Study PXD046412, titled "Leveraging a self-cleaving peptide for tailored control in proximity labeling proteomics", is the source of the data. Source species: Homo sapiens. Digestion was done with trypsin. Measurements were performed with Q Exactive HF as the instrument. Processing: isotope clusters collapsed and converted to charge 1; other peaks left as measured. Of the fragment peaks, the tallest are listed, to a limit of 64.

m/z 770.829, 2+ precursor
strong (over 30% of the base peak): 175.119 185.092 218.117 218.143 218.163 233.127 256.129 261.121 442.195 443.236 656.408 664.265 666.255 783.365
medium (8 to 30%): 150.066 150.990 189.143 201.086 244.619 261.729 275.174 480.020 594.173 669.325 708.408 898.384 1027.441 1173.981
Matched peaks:
- 175.12: y1 +R
- 443.24: y4 +GPN
- 669.33: y6 +PE
- 783.37: y8 +GG
- 1027.44: y10 +ED
- 185.09: b2 +(ac)-AA
- 256.13: b3 +A
Potential peptides: {"(ac)-AAAEEEDGGPEGPNR": "99%"}
Chemical formula: C61H93N19O28 | Intensity explained: 29% | From protein: E3 ubiquitin-protein ligase RNF5 (RNF5, Q99942) | Protein positions: 2-16 | Precursor neutral mass: 1539.643 Da